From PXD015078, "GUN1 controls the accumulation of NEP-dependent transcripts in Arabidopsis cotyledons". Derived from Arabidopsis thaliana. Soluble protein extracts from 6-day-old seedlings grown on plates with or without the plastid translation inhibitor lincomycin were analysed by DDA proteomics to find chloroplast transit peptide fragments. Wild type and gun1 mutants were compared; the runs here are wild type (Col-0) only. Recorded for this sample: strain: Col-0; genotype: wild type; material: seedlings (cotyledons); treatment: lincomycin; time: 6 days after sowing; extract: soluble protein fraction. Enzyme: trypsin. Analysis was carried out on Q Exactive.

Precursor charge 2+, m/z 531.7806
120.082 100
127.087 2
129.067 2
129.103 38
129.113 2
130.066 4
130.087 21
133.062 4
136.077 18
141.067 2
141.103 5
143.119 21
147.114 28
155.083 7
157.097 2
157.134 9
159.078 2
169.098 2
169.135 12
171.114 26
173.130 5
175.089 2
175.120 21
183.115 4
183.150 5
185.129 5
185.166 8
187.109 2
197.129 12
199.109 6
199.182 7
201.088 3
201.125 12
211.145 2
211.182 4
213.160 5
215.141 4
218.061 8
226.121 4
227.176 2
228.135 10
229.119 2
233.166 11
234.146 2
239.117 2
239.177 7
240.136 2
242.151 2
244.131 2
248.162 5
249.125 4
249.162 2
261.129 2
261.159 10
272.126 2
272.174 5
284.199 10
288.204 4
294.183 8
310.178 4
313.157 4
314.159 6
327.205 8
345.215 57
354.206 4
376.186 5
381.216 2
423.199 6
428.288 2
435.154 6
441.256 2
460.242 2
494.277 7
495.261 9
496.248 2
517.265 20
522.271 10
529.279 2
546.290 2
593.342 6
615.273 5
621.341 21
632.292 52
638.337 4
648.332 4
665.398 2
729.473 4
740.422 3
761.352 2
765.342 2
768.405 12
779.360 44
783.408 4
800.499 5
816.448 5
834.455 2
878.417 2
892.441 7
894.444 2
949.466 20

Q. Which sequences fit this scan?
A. LGLFN[Deamidated]GDPTK [near certain]

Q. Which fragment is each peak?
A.
immonium F	120.08
y1-H2O+	129.10
y1-NH3+	130.09
a2+	143.12
y1+	147.11
b2+	171.11
internal PT	199.11
internal LF-CO	233.17
y2+	248.16
internal LF	261.16
b3+	284.20
y3-H2O+	327.21
y3+	345.22
internal LFN[Deamidated]	376.19
internal FN[Deamidated]GD	435.15
y4+	460.24
y5+	517.27
b5+	546.29
y6+	632.29
y7-H2O+	761.35
y7+	779.36
y8+	892.44
y9+	949.47